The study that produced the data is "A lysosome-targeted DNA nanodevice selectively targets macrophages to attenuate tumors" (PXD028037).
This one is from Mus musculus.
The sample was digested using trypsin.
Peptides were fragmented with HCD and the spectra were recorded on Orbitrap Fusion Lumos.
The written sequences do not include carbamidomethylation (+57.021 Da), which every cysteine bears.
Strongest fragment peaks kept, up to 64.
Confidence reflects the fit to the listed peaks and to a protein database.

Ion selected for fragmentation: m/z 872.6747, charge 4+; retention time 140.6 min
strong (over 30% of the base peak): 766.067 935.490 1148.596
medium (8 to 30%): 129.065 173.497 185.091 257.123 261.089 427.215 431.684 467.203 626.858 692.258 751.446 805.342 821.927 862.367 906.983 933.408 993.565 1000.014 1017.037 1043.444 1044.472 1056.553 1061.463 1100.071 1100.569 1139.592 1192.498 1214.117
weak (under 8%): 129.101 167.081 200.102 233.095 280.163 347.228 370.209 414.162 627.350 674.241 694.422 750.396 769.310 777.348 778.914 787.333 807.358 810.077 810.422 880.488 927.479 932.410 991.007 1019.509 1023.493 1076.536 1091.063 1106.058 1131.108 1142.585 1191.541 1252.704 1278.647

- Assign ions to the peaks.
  [(129.065, "int GA"), (129.101, "y1-18"), (167.081, "int PS-18"), (185.091, "int PS"), (200.102, "int AQ"), (233.095, "a2"), (257.123, "int GAQ"), (261.089, "b2"), (347.228, "y3"), (370.209, "int IGAQ"), (626.858, "y11^2"), (674.241, "b7-18"), (692.258, "b7"), (694.422, "y6"), (751.446, "y7"), (766.067, "y22^3"), (777.348, "a8"), (787.333, "b8-18"), (805.342, "b8"), (821.927, "y15^2"), (862.367, "b9"), (880.488, "y8"), (906.983, "y17^2"), (933.408, "b10"), (935.490, "y18^2"), (991.007, "y19-18^2"), (993.565, "y9"), (1000.014, "y19^2"), (1043.444, "b11-18"), (1056.553, "y20^2"), (1061.463, "b11"), (1076.536, "y32^3"), (1091.063, "y21-18^2"), (1100.071, "y21^2"), (1100.569, "y21^2+i"), (1139.592, "y22-18^2"), (1148.596, "y22^2"), (1192.498, "b12"), (1214.117, "y23^2"), (1252.704, "y11")]

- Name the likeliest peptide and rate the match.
  MEGGSTEIGAQMPSLEGGLSTSDMKLEGPHLSLK
Assignment confidence: 0.99

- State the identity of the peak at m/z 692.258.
  m/z: 692.258 | Ion: b7 | Description: the first 7 residues (MEGGSTE), charge 1+

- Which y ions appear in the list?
  y3, y6, y7, y8, y9, y11, y15, y17, y18, y19, y20, y21, y22, y23 and y32.

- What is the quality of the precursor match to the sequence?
  The calculated value is m/z 872.6743, and the resulting error is +0.5 ppm.

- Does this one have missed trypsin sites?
  1 (after K25).